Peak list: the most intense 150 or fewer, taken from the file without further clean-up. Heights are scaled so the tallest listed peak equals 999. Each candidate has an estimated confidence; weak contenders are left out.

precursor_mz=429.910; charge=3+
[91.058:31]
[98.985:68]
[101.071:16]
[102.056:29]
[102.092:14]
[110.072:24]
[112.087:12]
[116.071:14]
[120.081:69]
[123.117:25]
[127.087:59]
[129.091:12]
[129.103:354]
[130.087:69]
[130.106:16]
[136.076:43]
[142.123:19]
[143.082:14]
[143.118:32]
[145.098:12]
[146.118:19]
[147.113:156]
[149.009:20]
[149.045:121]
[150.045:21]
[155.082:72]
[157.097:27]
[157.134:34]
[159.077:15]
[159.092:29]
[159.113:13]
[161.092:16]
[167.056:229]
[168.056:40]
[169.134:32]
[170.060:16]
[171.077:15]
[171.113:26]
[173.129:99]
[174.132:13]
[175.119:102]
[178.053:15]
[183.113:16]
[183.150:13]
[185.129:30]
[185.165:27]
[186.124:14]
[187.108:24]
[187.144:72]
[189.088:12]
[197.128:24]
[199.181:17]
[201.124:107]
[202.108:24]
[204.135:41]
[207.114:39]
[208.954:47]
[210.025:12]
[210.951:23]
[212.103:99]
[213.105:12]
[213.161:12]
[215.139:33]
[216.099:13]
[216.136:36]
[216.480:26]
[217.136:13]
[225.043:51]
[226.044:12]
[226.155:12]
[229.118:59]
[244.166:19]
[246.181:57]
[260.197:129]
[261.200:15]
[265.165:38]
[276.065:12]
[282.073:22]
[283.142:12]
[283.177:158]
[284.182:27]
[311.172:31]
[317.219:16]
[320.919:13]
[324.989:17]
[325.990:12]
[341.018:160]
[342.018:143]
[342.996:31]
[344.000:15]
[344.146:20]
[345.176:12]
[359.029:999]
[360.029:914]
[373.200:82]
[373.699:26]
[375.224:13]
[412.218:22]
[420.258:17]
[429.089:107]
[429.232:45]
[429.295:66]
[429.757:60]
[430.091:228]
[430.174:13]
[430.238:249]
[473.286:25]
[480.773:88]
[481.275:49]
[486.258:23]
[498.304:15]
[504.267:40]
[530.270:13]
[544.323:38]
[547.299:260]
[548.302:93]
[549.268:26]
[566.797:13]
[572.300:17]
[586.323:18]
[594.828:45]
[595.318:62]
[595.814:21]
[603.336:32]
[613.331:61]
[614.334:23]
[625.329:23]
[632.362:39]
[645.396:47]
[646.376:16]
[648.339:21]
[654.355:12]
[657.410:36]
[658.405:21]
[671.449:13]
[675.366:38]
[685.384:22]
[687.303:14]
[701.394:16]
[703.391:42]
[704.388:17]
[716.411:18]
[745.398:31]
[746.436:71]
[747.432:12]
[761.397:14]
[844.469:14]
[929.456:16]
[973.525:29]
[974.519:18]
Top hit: VSKEQLVEDIK
Confidence in the match: probable, 90%
Also possible: -
Mods: none; Bonds covered: 10 of 10; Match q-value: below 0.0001; Taxon: Ectocarpus siliculosus; Order not fixed by the main ion series: none
Peak identities: 147.113 is y1, 260.197 is y2, 375.224 is y3, 504.267 is y4, 603.336 is y5, 716.411 is y6, 844.469 is y7, 973.525 is y8, 594.828 is y10(2+), 187.108 is b2, 572.300 is b5, 685.384 is b6, 129.103 is y1-18, 130.087 is y1-17, 486.258 is y4-18, 159.113 is a2, 101.071 is immonium Q, 102.056 is immonium E, 130.106 is y1-18 iso1, 261.200 is y2 iso1

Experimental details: Species: Ectocarpus siliculosus. Sample conditions: strain: Ec32; material: histones from isolated nuclei; extract: acid-extracted histones, SDS-PAGE gel band, protease digest. Protease used: trypsin. Acquired on Q Exactive HF-X with HCD.